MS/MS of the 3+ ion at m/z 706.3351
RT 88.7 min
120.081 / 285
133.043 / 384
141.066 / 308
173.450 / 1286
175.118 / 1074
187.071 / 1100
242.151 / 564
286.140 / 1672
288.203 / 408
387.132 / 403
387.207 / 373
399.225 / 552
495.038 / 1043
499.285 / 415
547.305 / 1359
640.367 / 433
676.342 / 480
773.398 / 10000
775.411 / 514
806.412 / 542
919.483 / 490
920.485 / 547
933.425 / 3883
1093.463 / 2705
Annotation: 133.043 -> imm(C(cam)), 175.118 -> y1, 187.071 -> b2, 242.151 -> internal LQ, 286.140 -> b3, 288.203 -> y2, 387.132 -> internal C[Carbamidomethyl]PE, 387.207 -> y6(2+), 399.225 -> b4, 547.305 -> y4, 640.367 -> b6, 676.342 -> y5, 773.398 -> y6, 933.425 -> y7, 1093.463 -> y8
Match: GEVLQIAANQC[Carbamidomethyl]C[Carbamidomethyl]PEC[Carbamidomethyl]VLR, confident
Mods: carbamidomethylation on C11, carbamidomethylation on C12 and carbamidomethylation on C15
Chemical formula: C86H145N27O29S3
Theoretical neutral mass: 2115.9864 Da
Error: -1.4 ppm
Intensity explained: 82%
Bonds covered: 11 of 17
Protein's organism: Homo sapiens
Order taken from the database: G1-E2, Q5-I6, A7-Q10, C15-V16

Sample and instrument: The origin of the sample is Homo sapiens. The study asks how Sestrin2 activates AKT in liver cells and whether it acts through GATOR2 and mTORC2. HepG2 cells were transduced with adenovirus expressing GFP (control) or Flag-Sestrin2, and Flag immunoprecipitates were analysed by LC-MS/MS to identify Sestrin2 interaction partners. The sample: strain: HepG2; material: cell lysate; extract: anti-Flag pull-down; time: 24 h after adenovirus. Enzyme: trypsin. Instrument and fragmentation method: Orbitrap Fusion, HCD.